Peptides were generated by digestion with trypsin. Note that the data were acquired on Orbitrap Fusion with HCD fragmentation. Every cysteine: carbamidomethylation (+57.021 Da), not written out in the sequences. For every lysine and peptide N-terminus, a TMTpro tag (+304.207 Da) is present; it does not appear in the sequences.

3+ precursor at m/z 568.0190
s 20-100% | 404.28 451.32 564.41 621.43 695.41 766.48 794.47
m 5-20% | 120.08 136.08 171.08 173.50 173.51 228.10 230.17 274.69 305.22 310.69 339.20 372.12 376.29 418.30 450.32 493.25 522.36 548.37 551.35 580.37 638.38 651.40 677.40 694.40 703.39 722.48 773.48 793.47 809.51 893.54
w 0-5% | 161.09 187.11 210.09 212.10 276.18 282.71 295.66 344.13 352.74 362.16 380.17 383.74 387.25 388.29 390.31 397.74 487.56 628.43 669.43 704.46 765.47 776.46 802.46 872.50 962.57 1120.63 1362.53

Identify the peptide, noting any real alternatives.
1. VFSGVVSTGLK: 0.99

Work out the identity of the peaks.
451.32 (y1), 564.41 (y2), 282.71 (y2 2+), 621.43 (y3), 722.48 (y4), 809.51 (y5), 404.28 (b1), 551.35 (b2), 638.38 (b3), 695.41 (b4), 794.47 (b5), 893.54 (b6), 704.46 (y4-H2O), 352.74 (y4-H2O 2+), 677.40 (b4-H2O), 776.46 (b5-H2O), 962.57 (b7-H2O), 1120.63 (b9-H2O), 376.29 (a1), 766.48 (a5), 187.11 (int(VS)), 120.08 (imm. F), 305.22 (intact tag)

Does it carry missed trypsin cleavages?
None.

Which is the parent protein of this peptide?
Elongation factor 2 (Eef2, P58252), residues 416 to 426.

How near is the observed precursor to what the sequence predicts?
m/z calculated: 568.0180. Resulting error: +1.7 ppm.

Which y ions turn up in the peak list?
y1, y2, y3, y4 and y5.